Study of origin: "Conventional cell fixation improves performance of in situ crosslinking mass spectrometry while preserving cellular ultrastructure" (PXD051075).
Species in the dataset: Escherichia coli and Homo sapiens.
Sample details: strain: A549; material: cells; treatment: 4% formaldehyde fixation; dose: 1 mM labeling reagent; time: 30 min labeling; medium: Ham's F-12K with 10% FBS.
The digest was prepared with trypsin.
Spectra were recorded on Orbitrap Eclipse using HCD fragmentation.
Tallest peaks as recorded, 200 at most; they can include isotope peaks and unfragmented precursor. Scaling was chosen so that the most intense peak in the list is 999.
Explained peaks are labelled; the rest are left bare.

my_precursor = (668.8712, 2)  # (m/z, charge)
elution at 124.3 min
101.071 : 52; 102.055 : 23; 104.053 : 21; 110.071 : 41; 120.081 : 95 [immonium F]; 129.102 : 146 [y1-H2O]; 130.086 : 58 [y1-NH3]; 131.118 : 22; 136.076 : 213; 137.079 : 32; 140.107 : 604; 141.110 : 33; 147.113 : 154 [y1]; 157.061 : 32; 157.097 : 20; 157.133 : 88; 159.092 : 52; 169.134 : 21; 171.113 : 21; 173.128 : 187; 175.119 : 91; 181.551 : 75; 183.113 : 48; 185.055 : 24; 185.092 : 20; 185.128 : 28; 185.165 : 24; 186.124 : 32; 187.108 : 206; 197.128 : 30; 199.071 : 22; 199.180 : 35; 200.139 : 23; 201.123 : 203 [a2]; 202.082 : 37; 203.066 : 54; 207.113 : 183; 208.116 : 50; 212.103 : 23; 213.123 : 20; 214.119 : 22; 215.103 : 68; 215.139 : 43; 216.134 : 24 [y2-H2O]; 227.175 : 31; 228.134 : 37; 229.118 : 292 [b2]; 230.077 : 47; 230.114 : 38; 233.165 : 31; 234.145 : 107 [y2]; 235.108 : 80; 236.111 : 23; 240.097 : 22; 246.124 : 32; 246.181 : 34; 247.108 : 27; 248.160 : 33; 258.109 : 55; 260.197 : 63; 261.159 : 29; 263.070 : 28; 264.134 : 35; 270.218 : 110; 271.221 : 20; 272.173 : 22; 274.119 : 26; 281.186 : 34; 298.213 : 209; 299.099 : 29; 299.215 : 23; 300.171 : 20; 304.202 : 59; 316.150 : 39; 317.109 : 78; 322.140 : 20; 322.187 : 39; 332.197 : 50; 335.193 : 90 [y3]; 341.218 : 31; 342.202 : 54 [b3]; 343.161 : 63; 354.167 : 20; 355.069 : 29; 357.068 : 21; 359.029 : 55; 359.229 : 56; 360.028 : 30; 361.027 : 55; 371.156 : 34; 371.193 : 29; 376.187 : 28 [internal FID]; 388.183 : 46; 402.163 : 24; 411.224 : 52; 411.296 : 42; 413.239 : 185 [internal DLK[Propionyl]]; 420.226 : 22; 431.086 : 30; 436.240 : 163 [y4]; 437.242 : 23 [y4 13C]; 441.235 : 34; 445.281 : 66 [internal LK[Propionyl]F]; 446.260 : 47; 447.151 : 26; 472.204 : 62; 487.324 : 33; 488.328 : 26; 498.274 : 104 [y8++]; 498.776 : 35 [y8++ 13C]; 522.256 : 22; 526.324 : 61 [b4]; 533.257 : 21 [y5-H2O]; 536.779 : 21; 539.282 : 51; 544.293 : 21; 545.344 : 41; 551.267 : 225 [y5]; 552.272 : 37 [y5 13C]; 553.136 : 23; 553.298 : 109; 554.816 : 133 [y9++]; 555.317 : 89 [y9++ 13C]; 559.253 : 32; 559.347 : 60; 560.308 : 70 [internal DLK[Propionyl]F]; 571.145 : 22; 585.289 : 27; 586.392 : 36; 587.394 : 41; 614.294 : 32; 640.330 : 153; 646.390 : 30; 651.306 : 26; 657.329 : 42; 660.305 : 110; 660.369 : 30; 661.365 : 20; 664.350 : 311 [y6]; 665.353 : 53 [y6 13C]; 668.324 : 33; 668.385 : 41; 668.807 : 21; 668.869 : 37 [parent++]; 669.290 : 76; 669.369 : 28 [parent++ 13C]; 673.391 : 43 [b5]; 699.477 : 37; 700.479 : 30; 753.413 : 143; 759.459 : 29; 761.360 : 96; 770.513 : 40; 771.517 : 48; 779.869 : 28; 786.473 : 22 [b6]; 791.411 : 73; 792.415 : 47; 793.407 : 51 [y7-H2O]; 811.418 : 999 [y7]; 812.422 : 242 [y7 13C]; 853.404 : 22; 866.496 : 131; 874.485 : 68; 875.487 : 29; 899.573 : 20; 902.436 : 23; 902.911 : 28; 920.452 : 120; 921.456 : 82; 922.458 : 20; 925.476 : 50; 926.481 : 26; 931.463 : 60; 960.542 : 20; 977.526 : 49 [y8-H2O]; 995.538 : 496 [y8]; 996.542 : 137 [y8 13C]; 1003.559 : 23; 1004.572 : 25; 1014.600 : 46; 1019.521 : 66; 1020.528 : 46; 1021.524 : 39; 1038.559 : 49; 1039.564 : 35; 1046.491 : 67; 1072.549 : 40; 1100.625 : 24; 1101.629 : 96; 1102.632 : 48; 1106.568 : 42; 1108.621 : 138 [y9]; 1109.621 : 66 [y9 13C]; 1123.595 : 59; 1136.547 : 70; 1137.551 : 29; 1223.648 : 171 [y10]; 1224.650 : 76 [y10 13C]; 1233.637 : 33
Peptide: IDLK[Propionyl]FIDTTSK
Match confidence: fairly confident
Alternative assignments: none
Modifications: propionylation on K4; Molecular formula: C61H101N13O20; Precursor error: -0.6 ppm; Cleavages seen: 10 of 10; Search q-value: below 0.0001; Protein: Large ribosomal subunit protein uL3 (RPL3, P39023); Location: 363-373; Taxon: Homo sapiens; Measured neutral mass: 1335.728 Da